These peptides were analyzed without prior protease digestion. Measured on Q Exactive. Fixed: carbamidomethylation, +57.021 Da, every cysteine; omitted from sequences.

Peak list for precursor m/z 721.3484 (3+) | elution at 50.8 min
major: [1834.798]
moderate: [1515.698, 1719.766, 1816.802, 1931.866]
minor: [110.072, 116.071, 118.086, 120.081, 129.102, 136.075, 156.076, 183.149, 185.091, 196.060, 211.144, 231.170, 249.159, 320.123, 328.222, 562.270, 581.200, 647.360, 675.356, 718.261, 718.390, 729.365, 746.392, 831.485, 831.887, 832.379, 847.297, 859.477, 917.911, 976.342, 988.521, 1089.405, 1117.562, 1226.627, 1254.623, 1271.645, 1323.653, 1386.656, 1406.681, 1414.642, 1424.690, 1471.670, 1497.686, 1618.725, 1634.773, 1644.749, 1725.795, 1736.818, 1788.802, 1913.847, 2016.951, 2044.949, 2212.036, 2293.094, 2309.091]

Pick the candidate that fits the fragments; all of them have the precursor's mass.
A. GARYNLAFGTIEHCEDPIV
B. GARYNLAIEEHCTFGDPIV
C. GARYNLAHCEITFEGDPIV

B, namely GARYNLAIEEHCTFGDPIV. Matched fragment ions of the b and y series: 11 for A, 17 for B and 13 for C.

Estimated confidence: almost certain
Matched peaks: {"y1": 118.086, "y2": 231.170, "y3": 328.222, "b5": 562.270, "b6": 675.356, "b7": 746.392, "b8": 859.477, "b9": 988.521, "b10": 1117.562, "b11": 1254.623, "b12": 1414.642, "b13": 1515.698, "b14++": 831.887, "b16": 1834.798, "b16++": 917.911, "b17": 1931.866, "b18": 2044.949, "y17-NH3": 2016.951, "b7-NH3": 729.365, "b13-H2O": 1497.686, "b14-H2O": 1644.749, "b16-H2O": 1816.802, "b17-H2O": 1913.847, "a6": 647.360, "a8": 831.485, "a11": 1226.627, "a12": 1386.656, "int(PI-CO)": 183.149, "int(PI)": 211.144, "int(FGD)": 320.123, "immonium H": 110.072, "immonium F": 120.081, "immonium Y": 136.075}